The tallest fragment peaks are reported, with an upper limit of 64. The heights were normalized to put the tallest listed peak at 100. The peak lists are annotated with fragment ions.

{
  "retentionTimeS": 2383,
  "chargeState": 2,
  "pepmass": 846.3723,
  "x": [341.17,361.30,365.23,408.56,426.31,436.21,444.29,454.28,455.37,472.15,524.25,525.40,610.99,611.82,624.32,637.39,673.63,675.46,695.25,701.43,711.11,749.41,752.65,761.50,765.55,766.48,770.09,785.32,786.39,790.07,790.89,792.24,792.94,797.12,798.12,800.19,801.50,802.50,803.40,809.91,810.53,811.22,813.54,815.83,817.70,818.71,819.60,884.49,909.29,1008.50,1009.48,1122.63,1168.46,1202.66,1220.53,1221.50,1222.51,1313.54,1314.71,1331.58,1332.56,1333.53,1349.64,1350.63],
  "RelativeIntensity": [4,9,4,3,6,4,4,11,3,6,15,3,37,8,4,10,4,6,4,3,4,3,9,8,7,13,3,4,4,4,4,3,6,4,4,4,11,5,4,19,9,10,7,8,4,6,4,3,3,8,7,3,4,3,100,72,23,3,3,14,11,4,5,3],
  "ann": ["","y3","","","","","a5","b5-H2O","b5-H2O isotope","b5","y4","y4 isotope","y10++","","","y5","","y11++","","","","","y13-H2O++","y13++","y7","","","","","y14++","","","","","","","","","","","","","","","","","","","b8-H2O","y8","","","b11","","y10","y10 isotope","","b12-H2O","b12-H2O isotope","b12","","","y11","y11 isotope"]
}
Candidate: IGTAEPDY(ph)GALYEGR (99%)
Modified residues: phosphorylation on Y8
Explained intensity: 59%
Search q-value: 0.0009
Species: Homo sapiens
Residues the ladder does not order: T3-A4, P6-D7, G9-A10, E13-R15

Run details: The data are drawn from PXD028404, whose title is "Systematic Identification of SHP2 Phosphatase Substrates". Organism of origin: Homo sapiens. Sample details: strain: HEK293 SHP2 knockout; material: cells; genotype: SHP2 C459S/D425A substrate-trapping mutant; treatment: EGF; extract: global, PT66 phosphotyrosine antibody and PolyMAC enrichment. Protein digestion was performed with trypsin. Acquired on LTQ Orbitrap Velos with CID. The fragment scans are low resolution (about ±0.5 m/z).